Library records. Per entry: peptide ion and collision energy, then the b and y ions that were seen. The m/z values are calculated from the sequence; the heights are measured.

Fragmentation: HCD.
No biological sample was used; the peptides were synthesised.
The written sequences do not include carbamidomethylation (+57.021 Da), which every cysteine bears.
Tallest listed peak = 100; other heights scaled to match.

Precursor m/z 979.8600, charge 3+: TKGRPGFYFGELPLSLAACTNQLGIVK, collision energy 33
147.113 (27.0) "y1"
230.150 (6.0) "b2"
246.181 (29.0) "y2"
299.177 (8.0) "b6++"
359.265 (5.0) "y3"
416.287 (52.0) "y4"
443.272 (17.0) "b4"
454.243 (4.0) "b8++"
527.777 (6.0) "b9++"
529.371 (26.0) "y5"
556.288 (12.0) "b10++"
620.809 (36.0) "b11++"
657.429 (12.0) "y6"
677.351 (40.0) "b12++"
725.878 (17.0) "b13++"
744.415 (8.0) "b7"
771.472 (19.0) "y7"
782.420 (6.0) "b14++"
825.936 (11.0) "b15++"
872.520 (28.0) "y8"
907.478 (15.0) "b8"
917.996 (6.0) "b17++"
1032.551 (45.0) "y9"
1054.547 (14.0) "b9"
1103.588 (61.0) "y10"
1111.568 (14.0) "b10"
1174.625 (52.0) "y11"
1240.611 (100.0) "b11"
1287.709 (13.0) "y12"
1353.695 (45.0) "b12"
1354.715 (37.0) "y25++"
1374.741 (24.0) "y13"
1584.878 (11.0) "y15"

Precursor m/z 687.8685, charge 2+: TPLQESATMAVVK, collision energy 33
147.113 (70.6) "y1"
199.108 (88.2) "b2"
246.181 (88.2) "y2"
312.192 (64.7) "b3"
345.250 (29.4) "y3"
416.287 (23.5) "y4"
440.250 (41.2) "b4"
468.247 (17.7) "y9++"
532.276 (5.9) "y10++"
547.327 (29.4) "y5"
569.293 (23.5) "b5"
637.345 (64.7) "y12++"
648.375 (29.4) "y6"
719.412 (29.4) "y7"
727.362 (11.8) "b7"
806.444 (64.7) "y8"
828.410 (17.7) "b8"
935.487 (100.0) "y9"
959.450 (11.8) "b9"
1030.487 (23.5) "b10"
1063.545 (70.6) "y10"
1176.629 (35.3) "y11"

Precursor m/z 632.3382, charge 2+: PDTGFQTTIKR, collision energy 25
175.119 (12.0) "y1"
213.087 (17.0) "b2"
303.214 (5.0) "y2"
314.135 (10.0) "b3"
371.156 (4.0) "b4"
416.298 (3.0) "y3"
447.264 (2.0) "y7++"
475.775 (3.0) "y8++"
517.346 (6.0) "y4"
518.225 (7.0) "b5"
526.298 (100.0) "y9++"
583.812 (18.0) "y10++"
618.393 (16.0) "y5"
646.283 (6.0) "b6"
746.452 (19.0) "y6"
747.331 (2.0) "b7"
848.378 (1.0) "b8"
893.520 (8.0) "y7"
950.542 (13.0) "y8"
961.463 (2.0) "b9"
1051.589 (16.0) "y9"
1089.557 (4.0) "b10"
1166.616 (9.0) "y10"

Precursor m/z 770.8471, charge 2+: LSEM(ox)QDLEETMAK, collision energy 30
147.113 (30.0) "y1"
201.123 (29.0) "b2"
218.150 (46.0) "y2"
330.166 (18.0) "b3"
349.190 (36.0) "y3"
450.238 (47.0) "y4"
477.201 (15.0) "b4"
532.750 (3.0) "y9++"
579.281 (59.0) "y5"
605.260 (5.0) "b5"
606.268 (56.0) "y10++"
670.789 (11.0) "y11++"
708.323 (74.0) "y6"
714.305 (18.0) "y12++"
720.287 (10.0) "b6"
821.407 (57.0) "y7"
833.371 (5.0) "b7"
936.434 (100.0) "y8"
962.414 (4.0) "b8"
1064.493 (81.0) "y9"
1211.528 (40.0) "y10"
1340.571 (16.0) "y11"
1427.603 (14.0) "y12"

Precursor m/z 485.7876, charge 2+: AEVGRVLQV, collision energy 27
118.086 (10.0) "y1"
201.087 (77.0) "b2"
246.145 (11.0) "y2"
300.155 (5.0) "b3"
306.677 (1.0) "b6++"
359.229 (2.0) "y3"
363.219 (4.0) "b7++"
385.748 (8.0) "y7++"
427.248 (12.0) "b8++"
513.278 (6.0) "b5"
612.346 (14.0) "b6"
614.398 (2.0) "y5"
671.420 (56.0) "y6"
725.430 (55.0) "b7"
770.488 (100.0) "y7"
853.489 (27.0) "b8"
899.531 (2.0) "y8"

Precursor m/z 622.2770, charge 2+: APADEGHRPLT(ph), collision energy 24
169.097 (33.0) "b2"
240.134 (16.0) "b3"
355.161 (31.0) "b4"
410.169 (57.0) "y3"
484.204 (18.0) "b5"
522.765 (100.0) "b10++"
566.270 (26.0) "y4"
586.758 (80.0) "y10++"
678.284 (17.0) "b7"
760.350 (28.0) "y6"
834.385 (66.0) "b8"
889.393 (28.0) "y7"
1004.420 (16.0) "y8"
1075.457 (28.0) "y9"

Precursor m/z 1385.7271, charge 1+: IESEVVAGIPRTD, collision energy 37
243.134 (73.5) "b2"
330.166 (47.1) "b3"
459.209 (88.2) "b4"
488.246 (100.0) "y4"
558.277 (45.6) "b5"
601.330 (16.2) "y5"
657.345 (11.8) "b6"
658.352 (32.3) "y6"
729.389 (22.1) "y7"
785.404 (27.9) "b8"
828.457 (20.6) "y8"
927.526 (48.5) "y9"
1143.600 (55.9) "y11"
1151.642 (16.2) "b11"
1252.690 (14.7) "b12"

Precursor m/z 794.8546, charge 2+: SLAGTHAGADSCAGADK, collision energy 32
147.113 (36.0) "y1"
201.123 (28.0) "b2"
262.140 (48.0) "y2"
272.160 (9.0) "b3"
329.182 (6.0) "b4"
333.177 (12.0) "y3"
390.198 (41.0) "y4"
461.235 (23.0) "y5"
567.289 (30.0) "b6"
580.243 (79.0) "y12++"
621.266 (10.0) "y6"
630.767 (11.0) "y13++"
638.326 (37.0) "b7"
659.278 (29.0) "y14++"
694.797 (55.0) "y15++"
708.298 (41.0) "y7"
823.325 (15.0) "y8"
881.411 (19.0) "b10"
894.362 (14.0) "y9"
951.384 (100.0) "y10"
968.443 (6.0) "b11"
1022.421 (87.0) "y11"
1128.474 (7.0) "b12"
1159.480 (52.0) "y12"
1199.511 (12.0) "b13"
1256.532 (10.0) "b14"
1260.527 (9.0) "y13"
1317.549 (18.0) "y14"
1327.570 (14.0) "b15"
1388.586 (13.0) "y15"
1442.596 (18.0) "b16"

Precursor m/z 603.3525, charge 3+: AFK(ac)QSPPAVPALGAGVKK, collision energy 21
147.113 (3.4) "y1"
219.113 (9.0) "b2"
351.184 (1.1) "b6++"
389.218 (55.0) "b3"
399.711 (6.7) "b7++"
420.769 (67.4) "y9++"
435.229 (14.6) "b8++"
470.303 (5.6) "y10++"
484.764 (9.0) "b9++"
517.277 (15.7) "b4"
533.290 (1.1) "b10++"
554.348 (1.1) "y12++"
559.356 (5.6) "y6"
568.809 (1.1) "b11++"
602.874 (80.9) "y13++"
604.309 (13.5) "b5"
646.390 (100.0) "y14++"
672.440 (3.4) "y7"
710.420 (96.6) "y15++"
743.477 (3.4) "y8"
795.472 (43.8) "y16++"
840.530 (51.7) "y9"
869.452 (16.9) "b8"
939.599 (1.1) "y10"
968.520 (19.1) "b9"
1107.688 (3.4) "y12"